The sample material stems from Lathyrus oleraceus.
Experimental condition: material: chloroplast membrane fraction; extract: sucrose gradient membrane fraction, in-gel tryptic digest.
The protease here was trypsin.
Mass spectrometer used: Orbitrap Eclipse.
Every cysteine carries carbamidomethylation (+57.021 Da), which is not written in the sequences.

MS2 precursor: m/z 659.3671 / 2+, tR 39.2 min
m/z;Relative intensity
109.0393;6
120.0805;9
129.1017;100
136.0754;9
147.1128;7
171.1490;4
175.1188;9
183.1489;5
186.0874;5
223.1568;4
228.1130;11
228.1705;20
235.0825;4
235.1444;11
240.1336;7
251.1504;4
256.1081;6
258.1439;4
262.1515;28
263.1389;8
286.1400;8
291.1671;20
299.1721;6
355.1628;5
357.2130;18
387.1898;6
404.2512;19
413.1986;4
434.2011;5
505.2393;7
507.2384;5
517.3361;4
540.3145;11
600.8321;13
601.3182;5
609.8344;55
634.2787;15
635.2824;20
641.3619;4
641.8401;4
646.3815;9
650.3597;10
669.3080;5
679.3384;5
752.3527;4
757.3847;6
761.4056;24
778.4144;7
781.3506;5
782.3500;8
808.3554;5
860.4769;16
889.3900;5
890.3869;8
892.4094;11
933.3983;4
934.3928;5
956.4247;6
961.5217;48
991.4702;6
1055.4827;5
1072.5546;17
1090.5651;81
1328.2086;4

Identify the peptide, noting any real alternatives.
VKETVN(+0.98)EIIGSK [0.99]

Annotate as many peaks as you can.
  129.1017 y1-H2O
  147.1128 y1
  228.1705 b2
  240.1336 int KE-H2O
  258.1439 int KE
  291.1671 y3
  357.2130 b3
  404.2512 y4
  517.3361 y5
  600.8321 y11-H2O^2
  601.3182 y11-NH3^2
  609.8344 y11^2
  646.3815 y6
  650.3597 parent-H2O^2
  761.4056 y7
  860.4769 y8
  961.5217 y9
  1072.5546 y10-H2O
  1090.5651 y10

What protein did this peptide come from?
Cyanobacterial aminoacyl-tRNA synthetase CAAD domain-containing protein (KIW84_045588, A0A9D4XJG1, Pisum sativum), residues 156 to 167.

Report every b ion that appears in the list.
b2 and b3.

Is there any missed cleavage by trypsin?
1 found, after K2.